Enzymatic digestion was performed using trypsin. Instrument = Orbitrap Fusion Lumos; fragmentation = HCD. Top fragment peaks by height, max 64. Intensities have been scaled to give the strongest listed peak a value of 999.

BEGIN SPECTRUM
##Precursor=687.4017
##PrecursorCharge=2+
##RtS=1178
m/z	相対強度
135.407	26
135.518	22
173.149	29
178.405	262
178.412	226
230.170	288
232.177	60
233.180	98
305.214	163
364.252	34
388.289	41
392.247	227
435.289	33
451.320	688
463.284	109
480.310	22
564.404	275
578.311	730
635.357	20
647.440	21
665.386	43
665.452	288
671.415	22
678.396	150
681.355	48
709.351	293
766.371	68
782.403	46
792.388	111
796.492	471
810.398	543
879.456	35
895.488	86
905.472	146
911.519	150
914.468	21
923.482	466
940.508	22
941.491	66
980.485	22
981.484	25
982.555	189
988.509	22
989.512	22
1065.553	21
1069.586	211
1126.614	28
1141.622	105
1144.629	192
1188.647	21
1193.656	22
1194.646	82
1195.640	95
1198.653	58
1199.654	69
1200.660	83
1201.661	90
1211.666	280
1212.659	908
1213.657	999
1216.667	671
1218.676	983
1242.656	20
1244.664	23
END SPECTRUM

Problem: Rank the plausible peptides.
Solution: (+304.21)-SADMTIK(+304.21) (confidence 99%)

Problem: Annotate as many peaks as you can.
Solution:
mz,ion
305.214,intact tag
364.252,a1
392.247,b1
435.289,a2
451.320,y1
463.284,b2
564.404,y2
578.311,b3
647.440,y3-H2O
665.452,y3
678.396,parent-H2O²⁺
681.355,a4
709.351,b4
782.403,a5
792.388,b5-H2O
796.492,y4
810.398,b5
895.488,a6
905.472,b6-H2O
911.519,y5
923.482,b6
982.555,y6